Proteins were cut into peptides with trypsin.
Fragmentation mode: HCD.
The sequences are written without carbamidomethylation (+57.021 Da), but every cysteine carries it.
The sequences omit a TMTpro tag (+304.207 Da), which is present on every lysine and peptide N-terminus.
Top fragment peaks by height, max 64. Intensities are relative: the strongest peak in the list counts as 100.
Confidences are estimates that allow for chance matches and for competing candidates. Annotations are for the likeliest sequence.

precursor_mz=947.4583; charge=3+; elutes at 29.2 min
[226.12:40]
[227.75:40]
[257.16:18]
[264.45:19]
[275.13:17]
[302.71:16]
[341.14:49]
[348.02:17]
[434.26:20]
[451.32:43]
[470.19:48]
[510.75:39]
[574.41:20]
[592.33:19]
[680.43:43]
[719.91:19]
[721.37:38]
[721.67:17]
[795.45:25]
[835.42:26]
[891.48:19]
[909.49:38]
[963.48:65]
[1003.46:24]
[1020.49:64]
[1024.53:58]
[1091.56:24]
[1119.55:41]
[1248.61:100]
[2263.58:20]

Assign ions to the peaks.
451.32: y1, 680.43: y3, 795.45: y4, 909.49: y6, 1024.53: y7, 434.26: b1, 592.33: b3, 721.37: b4, 835.42: b5, 963.48: b6, 1020.49: b7, 1119.55: b8, 1248.61: b9, 891.48: y6-H2O, 1003.46: b7-NH3, 226.12: int(PQ), 341.14: int(PQD), 470.19: int(EPQD)

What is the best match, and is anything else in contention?
EGTENQGVEPQDEVDGGDTQK, probability 99%

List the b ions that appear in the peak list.
b1, b3, b4, b5, b6, b7, b8 and b9.

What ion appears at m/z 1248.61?
m/z: 1248.61 | Ion: b9 | Description: the first 9 residues (EGTENQGVE), charge 1+

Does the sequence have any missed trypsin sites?
No missed cleavages.